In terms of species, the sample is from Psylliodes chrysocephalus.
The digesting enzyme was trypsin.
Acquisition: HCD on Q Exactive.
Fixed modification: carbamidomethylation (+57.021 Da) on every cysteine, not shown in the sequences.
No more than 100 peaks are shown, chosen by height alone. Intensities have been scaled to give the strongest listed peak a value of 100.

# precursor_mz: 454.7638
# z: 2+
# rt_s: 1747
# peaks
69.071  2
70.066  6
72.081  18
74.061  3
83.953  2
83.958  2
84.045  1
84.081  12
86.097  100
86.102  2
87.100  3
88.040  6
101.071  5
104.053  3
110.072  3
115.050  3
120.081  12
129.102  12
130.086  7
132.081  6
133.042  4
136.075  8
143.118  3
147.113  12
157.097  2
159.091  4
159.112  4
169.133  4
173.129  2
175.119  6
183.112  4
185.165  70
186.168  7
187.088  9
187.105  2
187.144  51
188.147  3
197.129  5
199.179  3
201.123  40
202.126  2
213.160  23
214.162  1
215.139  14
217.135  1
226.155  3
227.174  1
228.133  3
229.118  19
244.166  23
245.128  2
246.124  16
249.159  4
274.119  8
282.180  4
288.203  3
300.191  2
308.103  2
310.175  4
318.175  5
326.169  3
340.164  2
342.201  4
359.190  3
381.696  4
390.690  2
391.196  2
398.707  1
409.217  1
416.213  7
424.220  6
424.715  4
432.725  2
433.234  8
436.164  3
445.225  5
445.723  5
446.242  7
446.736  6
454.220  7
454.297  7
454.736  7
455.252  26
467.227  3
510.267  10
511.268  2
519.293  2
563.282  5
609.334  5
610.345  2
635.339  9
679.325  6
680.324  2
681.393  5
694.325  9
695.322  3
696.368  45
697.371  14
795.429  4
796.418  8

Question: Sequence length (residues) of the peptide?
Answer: 8 residues in total.

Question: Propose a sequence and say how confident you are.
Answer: IVSVTFSR
ID confidence: almost certain, 99%

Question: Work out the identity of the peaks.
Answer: 86.097 (L/I immonium), 185.165 (a2), 696.368 (y6), 213.160 (b2), 72.081 (V immonium), 697.371 (y6+i), 120.081 (F immonium), 510.267 (y4), 186.168 (a2+i), 175.119 (y1), 609.334 (y5), 795.429 (y7), 282.180 (b3-18), 74.061 (T immonium), 87.100 (L/I immonium+i), 300.191 (b3), 245.128 (y2-17), 511.268 (y4+i), 214.162 (b2+i), 409.217 (y3)

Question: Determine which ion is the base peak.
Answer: m/z 86.097 is assigned as L/I immonium, that is, the immonium ion of leucine or isoleucine.

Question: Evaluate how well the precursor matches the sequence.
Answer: Theoretical m/z 454.7636; mass error +0.4 ppm.